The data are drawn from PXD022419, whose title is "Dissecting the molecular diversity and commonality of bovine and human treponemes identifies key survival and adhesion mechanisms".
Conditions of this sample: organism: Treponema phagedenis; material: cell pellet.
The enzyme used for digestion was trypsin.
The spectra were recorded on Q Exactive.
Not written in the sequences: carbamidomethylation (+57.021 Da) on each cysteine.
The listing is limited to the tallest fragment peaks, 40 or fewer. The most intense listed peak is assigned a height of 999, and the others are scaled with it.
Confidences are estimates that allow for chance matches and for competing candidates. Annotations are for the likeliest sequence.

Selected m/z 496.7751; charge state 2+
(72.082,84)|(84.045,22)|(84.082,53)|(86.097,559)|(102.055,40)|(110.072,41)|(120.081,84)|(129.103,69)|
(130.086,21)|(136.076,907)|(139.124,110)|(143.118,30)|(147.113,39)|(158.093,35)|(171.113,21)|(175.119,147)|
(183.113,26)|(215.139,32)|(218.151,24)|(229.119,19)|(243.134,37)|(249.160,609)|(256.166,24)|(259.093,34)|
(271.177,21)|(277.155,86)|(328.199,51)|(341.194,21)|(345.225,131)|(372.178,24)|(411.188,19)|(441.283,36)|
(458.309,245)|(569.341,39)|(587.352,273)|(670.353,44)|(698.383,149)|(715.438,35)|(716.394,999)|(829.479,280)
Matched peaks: y6 at 716.39, imm Y at 136.08, a2 at 249.16, imm L/I at 86.10, y7 at 829.48, y5 at 587.35, y4 at 458.31, y6-H2O at 698.38, y1 at 175.12, y3 at 345.23, b2 at 277.16, y3-NH3 at 328.20, imm E at 102.06, y5-H2O at 569.34, internal LE at 243.13, y4-NH3 at 441.28, y1-NH3 at 158.09, internal EE at 259.09, internal LE-CO at 215.14, internal IG-CO at 143.12, internal LEE at 372.18, imm E-H2O at 84.05, internal IG at 171.11, y2-NH3 at 271.18
Proposed peptides: {"YLEEIGIR": "secure"}
PTMs: none
Molecular formula: C45H73N11O14
Error: +1.8 ppm
Measured neutral mass: 991.536 Da
Order not shown by the fragments: G6-I7